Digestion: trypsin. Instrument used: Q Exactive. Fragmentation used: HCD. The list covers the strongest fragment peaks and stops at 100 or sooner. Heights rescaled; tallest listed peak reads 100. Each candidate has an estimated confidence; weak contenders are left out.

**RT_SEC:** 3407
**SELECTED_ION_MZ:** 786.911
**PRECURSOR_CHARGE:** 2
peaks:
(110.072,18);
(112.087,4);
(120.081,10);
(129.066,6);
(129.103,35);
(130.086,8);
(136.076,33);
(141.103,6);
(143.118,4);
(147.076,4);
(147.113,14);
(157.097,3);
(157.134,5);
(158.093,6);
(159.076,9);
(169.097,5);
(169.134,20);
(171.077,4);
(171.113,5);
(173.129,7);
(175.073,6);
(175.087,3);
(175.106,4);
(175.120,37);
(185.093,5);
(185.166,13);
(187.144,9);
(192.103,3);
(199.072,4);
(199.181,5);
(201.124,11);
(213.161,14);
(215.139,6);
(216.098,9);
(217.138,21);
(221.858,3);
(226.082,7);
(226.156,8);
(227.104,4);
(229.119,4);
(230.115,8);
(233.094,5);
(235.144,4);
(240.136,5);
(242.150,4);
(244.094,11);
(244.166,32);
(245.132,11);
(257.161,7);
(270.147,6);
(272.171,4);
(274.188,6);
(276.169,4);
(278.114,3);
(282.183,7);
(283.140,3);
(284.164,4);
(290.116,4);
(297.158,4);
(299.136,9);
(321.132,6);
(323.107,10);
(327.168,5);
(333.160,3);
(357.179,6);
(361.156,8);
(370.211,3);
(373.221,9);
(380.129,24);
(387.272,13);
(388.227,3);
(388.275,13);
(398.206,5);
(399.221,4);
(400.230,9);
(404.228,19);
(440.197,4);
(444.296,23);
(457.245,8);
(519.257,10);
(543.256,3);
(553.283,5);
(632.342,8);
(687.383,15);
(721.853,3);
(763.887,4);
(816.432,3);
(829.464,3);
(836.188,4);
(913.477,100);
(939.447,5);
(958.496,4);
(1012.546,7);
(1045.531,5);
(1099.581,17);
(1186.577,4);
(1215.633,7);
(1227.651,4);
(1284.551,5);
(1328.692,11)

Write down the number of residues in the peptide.
16 residues.

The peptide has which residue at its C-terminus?
Arginine (R)

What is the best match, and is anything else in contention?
{"IMTGASVPEGADAVVR": 0.99}

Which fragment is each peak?
y1 at 175.120 | y2 at 274.188 | y4 at 444.296 | y7 at 687.383 | y8 at 816.432 | y9 at 913.477 | y9++ at 457.245 | y10 at 1012.546 | y11 at 1099.581 | y13 at 1227.651 | y14 at 1328.692 | b2 at 245.132 | y1-NH3 at 158.093 | y2-NH3 at 257.161 | y15-NH3++ at 721.853 | b6-H2O at 543.256 | a2 at 217.138 | internal-GAS at 216.098 | internal-TGA at 230.115 | internal-GAD at 244.094 | internal-SVP at 284.164 | internal-MTG at 290.116 | internal-ADAV at 357.179 | internal-MTGA at 361.156 | imm(R-NH3) at 112.087

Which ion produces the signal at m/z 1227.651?
The m/z 1227.651 peak is y13, meaning the last 13 residues (GASVPEGADAVVR), charge 1+.